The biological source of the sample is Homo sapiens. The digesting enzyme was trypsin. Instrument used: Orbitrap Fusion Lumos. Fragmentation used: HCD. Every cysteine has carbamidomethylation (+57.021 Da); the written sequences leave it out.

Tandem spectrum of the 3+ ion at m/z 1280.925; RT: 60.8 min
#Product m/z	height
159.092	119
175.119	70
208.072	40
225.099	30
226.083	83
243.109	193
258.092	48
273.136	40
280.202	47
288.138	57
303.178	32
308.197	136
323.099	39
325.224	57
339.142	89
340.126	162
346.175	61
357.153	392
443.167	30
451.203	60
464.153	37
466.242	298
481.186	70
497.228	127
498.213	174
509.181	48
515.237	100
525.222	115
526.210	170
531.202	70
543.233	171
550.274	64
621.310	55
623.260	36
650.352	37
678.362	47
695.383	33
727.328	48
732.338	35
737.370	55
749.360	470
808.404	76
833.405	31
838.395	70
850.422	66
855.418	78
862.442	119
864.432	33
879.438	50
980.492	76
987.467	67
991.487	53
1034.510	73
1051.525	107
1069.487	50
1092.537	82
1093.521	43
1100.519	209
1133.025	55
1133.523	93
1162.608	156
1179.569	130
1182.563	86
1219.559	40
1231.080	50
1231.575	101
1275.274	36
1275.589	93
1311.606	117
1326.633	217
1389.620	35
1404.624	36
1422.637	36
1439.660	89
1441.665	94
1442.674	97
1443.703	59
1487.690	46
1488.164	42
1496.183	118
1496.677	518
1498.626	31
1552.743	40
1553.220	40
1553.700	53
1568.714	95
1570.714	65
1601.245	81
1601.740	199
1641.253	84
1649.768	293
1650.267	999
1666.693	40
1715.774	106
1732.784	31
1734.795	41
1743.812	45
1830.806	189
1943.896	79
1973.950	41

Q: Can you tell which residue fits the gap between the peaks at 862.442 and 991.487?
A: Between the peaks lies a gap of 129.045, matching glutamate (E), for which the residue mass is 129.043.

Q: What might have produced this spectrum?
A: QNNWPPLPSWCPVKPCFYQDFSTEIPADYQR (0.99)

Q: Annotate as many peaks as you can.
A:
ion	m/z
immonium W	159.092
y1	175.119
b2-H2O	225.099
b2-NH3	226.083
b2	243.109
CP internal	258.092
y2	303.178
PPL internal	308.197
PVK internal	325.224
b3-H2O	339.142
b3-NH3	340.126
b3	357.153
y3	466.242
a4	515.237
b4-H2O	525.222
b4-NH3	526.210
PSWC internal	531.202
b4	543.233
b5-NH3	623.260
PPLPSW internal	678.362
PSWCPV internal	727.328
y6-NH3	732.338
y6	749.360
b7-NH3	833.405
b7	850.422
y7	862.442
y8	991.487
b9	1034.510
y9	1092.537
y18++	1133.025
y18++ isotope	1133.523
y10	1179.569
y19++	1182.563
y20++	1231.080
y20++ isotope	1231.575
y11	1326.633
y12	1441.665
y12 isotope	1442.674
y24++	1496.183
y26++	1601.245
y26++ isotope	1601.740
y27-NH3++	1641.253
y27++	1649.768
y27++ isotope	1650.267
y14-NH3	1715.774
y14	1732.784
b16-H2O	1943.896

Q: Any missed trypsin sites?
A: Missed cleavages: none.

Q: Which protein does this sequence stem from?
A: Secretory carrier-associated membrane protein 2 (SCAMP2, O15127), residues 117 to 147.